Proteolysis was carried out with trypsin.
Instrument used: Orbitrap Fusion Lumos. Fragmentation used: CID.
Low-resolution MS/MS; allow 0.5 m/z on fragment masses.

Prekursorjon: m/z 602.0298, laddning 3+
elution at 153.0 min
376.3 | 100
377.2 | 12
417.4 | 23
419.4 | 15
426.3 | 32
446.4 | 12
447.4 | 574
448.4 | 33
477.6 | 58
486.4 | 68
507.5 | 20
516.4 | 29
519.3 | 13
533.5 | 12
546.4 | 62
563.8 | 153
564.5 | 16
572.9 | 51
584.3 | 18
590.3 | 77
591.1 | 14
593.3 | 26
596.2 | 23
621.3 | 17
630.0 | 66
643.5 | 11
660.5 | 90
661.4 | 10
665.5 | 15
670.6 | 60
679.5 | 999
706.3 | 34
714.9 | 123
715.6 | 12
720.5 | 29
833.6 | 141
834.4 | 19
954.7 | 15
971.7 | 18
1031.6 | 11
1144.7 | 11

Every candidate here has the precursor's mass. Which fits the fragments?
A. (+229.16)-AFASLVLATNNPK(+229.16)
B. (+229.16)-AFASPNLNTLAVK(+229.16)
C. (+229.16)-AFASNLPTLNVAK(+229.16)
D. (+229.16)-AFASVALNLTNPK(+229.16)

Best fit: C

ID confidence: 0.99
Peak annotations: 376.3 is y1 | 377.2 is y1 isotope | 417.4 is b6++ | 447.4 is y2 | 448.4 is b2 | 477.6 is y7-H2O++ | 486.4 is y7++ | 507.5 is b8-H2O++ | 516.4 is b8++ | 546.4 is y3 | 563.8 is b9-H2O++ | 572.9 is b9++ | 596.2 is prec-H2O+++ | 630.0 is b10++ | 660.5 is y4 | 661.4 is y4 isotope | 714.9 is b12++ | 720.5 is b5 | 833.6 is b6 | 834.4 is b6 isotope | 971.7 is y7 | 1031.6 is b8 | 1144.7 is b9